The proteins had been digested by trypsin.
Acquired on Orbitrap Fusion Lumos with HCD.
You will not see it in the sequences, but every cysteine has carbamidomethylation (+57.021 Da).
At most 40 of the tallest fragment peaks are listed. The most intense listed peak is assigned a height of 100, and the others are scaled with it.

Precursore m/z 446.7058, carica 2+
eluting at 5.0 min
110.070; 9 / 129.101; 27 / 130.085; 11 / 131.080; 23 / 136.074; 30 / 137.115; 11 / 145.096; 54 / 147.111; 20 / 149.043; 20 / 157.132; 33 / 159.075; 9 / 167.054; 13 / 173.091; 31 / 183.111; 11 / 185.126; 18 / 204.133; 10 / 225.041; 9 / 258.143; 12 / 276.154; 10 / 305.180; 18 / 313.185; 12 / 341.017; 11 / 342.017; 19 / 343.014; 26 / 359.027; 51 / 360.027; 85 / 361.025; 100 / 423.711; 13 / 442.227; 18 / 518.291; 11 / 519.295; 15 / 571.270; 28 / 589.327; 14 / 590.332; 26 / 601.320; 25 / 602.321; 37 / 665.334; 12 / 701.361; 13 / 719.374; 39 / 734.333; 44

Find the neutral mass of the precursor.
891.397 Da, from (m/z − 1.00728) × 2.

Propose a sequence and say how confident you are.
* SAYEEQR(+10) [confident, 99%]

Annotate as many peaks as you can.
* 131.080 = a2
* 136.074 = Y immonium
* 159.075 = b2
* 185.126 = y1
* 313.185 = y2
* 442.227 = y3
* 571.270 = y4
* 734.333 = y5

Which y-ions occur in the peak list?
y1, y2, y3, y4 and y5.

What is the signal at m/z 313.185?
Assignment for m/z 313.185: y2, i.e. the last 2 residues (QR), charge 1+.

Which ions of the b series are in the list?
b2.

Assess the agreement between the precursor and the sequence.
From the calculated m/z, 446.7054, an error of +1.0 ppm follows.